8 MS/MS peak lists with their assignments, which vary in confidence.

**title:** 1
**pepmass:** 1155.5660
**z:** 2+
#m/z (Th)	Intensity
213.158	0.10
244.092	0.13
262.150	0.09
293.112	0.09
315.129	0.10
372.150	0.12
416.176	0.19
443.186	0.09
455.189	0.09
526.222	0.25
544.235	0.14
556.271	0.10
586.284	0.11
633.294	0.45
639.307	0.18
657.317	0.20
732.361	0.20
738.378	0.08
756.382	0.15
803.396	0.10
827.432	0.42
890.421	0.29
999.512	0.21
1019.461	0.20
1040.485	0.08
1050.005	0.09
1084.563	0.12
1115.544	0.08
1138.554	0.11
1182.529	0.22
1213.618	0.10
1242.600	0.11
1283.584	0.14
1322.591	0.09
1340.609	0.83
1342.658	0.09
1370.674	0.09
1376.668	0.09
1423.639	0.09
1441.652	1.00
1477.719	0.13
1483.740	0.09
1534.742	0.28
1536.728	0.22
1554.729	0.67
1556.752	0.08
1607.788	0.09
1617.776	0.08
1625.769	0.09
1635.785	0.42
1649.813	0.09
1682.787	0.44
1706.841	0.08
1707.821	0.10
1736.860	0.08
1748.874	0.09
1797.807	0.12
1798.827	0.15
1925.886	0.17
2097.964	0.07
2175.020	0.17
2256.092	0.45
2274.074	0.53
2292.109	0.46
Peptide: TLEQFHLSSM[Oxidation]SSLGGPAAFSAR
P(correct): 60%
Runners-up: nothing close
Matched peaks: 639.31 -> b11++, 738.38 -> b6-H2O, 756.38 -> b6, 1423.64 -> y15-H2O, 1441.65 -> y15, 1477.72 -> b13, 1534.74 -> b14, 1536.73 -> y16-H2O, 1554.73 -> y16

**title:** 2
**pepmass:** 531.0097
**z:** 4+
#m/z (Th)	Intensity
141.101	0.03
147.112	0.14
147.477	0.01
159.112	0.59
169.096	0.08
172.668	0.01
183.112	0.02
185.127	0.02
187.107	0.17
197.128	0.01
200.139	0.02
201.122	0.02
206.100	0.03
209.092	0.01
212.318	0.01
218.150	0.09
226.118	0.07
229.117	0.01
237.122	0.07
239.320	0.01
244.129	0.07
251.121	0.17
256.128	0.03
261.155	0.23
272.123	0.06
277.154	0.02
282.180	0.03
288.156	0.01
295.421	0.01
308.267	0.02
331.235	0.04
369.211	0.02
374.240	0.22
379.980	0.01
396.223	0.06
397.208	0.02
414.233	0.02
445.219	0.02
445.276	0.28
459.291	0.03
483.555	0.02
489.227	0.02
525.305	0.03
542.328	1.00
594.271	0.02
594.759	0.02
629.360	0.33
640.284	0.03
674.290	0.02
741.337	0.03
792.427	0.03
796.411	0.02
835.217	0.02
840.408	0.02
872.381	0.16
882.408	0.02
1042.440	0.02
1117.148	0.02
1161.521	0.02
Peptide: SVTCTYSPALNKM[Oxidation]FCQLAK
P(correct): 90%
Runners-up: nothing close
Chemical formula: C92H149N23O28S3; Protein match: Cellular tumor antigen p53 (TP53, P04637); Residues: 121-139
Matched peaks: 147.11 -> y1, 159.11 -> a2, 169.10 -> b2-H2O, 187.11 -> b2, 200.14 -> y2-H2O, 201.12 -> y2-NH3, 218.15 -> y2, 256.13 -> int. SPA, 282.18 -> int. PAL, 288.16 -> b3, 331.24 -> y3, 369.21 -> int. SPAL, 396.22 -> int. PALN, 459.29 -> y4

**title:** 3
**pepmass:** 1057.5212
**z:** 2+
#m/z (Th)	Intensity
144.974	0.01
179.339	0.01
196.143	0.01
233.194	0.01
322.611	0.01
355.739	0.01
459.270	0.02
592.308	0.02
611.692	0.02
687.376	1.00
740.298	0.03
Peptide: YTPTPRGEM[Oxidation]KSYSPTQVR
P(correct): 60%
Runners-up: nothing close
Matched peaks: 687.38 -> y6

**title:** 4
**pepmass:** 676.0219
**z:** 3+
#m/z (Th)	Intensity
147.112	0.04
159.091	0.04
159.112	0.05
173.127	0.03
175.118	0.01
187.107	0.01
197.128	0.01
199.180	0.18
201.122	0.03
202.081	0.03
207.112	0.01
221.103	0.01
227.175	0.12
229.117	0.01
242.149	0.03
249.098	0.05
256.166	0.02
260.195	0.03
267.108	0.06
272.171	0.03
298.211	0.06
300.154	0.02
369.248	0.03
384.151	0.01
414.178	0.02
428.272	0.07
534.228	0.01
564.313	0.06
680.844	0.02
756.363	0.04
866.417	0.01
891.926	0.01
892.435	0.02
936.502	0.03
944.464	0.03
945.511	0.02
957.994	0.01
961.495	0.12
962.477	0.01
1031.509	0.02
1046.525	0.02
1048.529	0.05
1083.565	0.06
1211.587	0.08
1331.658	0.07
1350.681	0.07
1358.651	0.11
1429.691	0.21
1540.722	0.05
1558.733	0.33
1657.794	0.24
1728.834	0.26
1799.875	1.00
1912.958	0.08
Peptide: LLAAVEAFYSPPSHDRPR
P(correct): 99%
Runners-up: nothing close
Chemical formula: C92H140N26O26; Protein match: Calcium homeostasis endoplasmic reticulum protein (CHERP, Q8IWX8); Residues: 686-703
Matched peaks: 175.12 -> y1, 199.18 -> a2, 201.12 -> int. VE-CO, 227.18 -> b2, 229.12 -> int. VE, 242.15 -> int. AAV, 256.17 -> int. LAA, 272.17 -> y2, 298.21 -> b3, 300.15 -> int. AVE, 369.25 -> b4, 428.27 -> y3, 534.23 -> int. PPSHD, 891.93 -> y16-NH3++, 892.44 -> y16-NH3++ isotope, 944.46 -> y8-NH3, 961.50 -> y8, 1048.53 -> y9, 1211.59 -> y10, 1358.65 -> y11, 1429.69 -> y12, 1540.72 -> y13-H2O, 1558.73 -> y13, 1657.79 -> y14, 1728.83 -> y15, 1799.88 -> y16, 1912.96 -> y17

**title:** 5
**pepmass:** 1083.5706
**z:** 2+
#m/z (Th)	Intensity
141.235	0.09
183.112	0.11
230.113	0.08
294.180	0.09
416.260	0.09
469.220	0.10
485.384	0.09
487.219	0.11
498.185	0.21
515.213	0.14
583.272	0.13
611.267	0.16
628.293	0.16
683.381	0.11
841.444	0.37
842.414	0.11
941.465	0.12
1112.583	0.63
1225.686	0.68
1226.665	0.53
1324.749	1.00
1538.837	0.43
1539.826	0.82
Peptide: LGDDNIDVVLSAISAFEIFK
P(correct): 90%
Runners-up: nothing close
Chemical formula: C99H156N22O32; Protein match: HEAT repeat-containing protein 1 (HEATR1, Q9H583); Residues: 526-545
Matched peaks: 294.18 -> y2, 498.19 -> b5-NH3, 515.21 -> b5, 611.27 -> b6-NH3, 628.29 -> b6, 683.38 -> y5, 841.44 -> y7, 941.47 -> b9, 1112.58 -> y10, 1225.69 -> y11, 1324.75 -> y12, 1538.84 -> y14

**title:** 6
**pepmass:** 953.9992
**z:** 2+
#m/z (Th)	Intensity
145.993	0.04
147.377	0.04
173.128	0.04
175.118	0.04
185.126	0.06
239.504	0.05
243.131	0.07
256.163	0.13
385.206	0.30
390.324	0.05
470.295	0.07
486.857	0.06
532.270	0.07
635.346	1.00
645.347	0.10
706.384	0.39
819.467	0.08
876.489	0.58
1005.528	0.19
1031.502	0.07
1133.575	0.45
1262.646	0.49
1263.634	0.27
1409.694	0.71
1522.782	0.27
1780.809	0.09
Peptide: AALELFEQEGLAPYLSR
P(correct): 99%
Runners-up: nothing close
Chemical formula: C87H135N21O27; Protein match: Bifunctional ligase/repressor BirA (birA, P06709); Residues: 248-264
Matched peaks: 175.12 -> y1, 185.13 -> int. AL, 243.13 -> int. LE, 256.16 -> b3, 385.21 -> b4, 635.35 -> y5, 706.38 -> y6, 819.47 -> y7, 876.49 -> y8, 1005.53 -> y9, 1031.50 -> b9, 1409.69 -> y12, 1522.78 -> y13

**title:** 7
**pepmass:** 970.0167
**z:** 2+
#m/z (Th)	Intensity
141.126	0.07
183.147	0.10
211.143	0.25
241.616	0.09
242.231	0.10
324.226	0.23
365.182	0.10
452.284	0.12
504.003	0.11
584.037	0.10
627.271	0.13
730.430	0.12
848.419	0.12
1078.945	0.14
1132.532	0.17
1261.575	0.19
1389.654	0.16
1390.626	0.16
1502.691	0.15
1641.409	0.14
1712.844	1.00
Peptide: LLPLLQEALSAYFDSMK
P(correct): 99%
Runners-up: nothing close
Chemical formula: C90H143N19O26S; Protein match: Exopolyphosphatase PRUNE1 (PRUNE1, Q86TP1); Residues: 351-367
Matched peaks: 183.15 -> int. LP-CO, 211.14 -> int. LP, 324.23 -> b3, 365.18 -> y3, 452.28 -> int. PLLQ, 627.27 -> y5, 848.42 -> y15-NH3++, 1132.53 -> y10, 1261.58 -> y11, 1389.65 -> y12, 1502.69 -> y13, 1712.84 -> y15

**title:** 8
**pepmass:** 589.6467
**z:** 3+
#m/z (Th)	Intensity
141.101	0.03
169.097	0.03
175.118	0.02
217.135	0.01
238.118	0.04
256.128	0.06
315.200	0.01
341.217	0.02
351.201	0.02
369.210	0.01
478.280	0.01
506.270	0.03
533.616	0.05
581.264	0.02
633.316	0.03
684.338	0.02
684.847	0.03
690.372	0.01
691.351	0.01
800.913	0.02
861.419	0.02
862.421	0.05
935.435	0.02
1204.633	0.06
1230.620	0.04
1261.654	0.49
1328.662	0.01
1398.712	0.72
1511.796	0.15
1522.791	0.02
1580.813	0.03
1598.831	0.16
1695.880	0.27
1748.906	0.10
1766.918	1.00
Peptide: APVTGYVRFLNEWSK
P(correct): 60%
Runners-up: nothing close
Matched peaks: 141.10 -> a2, 169.10 -> b2, 341.22 -> a4, 351.20 -> b4-H2O, 369.21 -> b4, 533.62 -> y13+++, 691.35 -> y11-NH3++, 1398.71 -> y11, 1580.81 -> y13-H2O, 1598.83 -> y13, 1695.88 -> y14, 1766.92 -> p

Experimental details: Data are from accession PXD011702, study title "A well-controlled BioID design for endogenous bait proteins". The sample material stems from Homo sapiens. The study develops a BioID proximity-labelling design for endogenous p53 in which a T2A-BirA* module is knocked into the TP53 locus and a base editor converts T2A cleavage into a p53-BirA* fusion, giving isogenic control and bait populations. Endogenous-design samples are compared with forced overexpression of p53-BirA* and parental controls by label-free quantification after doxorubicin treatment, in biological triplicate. HCT116 cells, doxorubicin 1 µM and biotin 50 µM for 24 h, RIPA lysis, streptavidin bead enrichment of biotinylated proteins, on-bead trypsin digestion, label-free LC-MS/MS on Q Exactive (HCD). The protease here was trypsin. MS used: Q Exactive. Peaks come from MaxQuant's processed lists, in which most multiply charged fragments are given as 1+.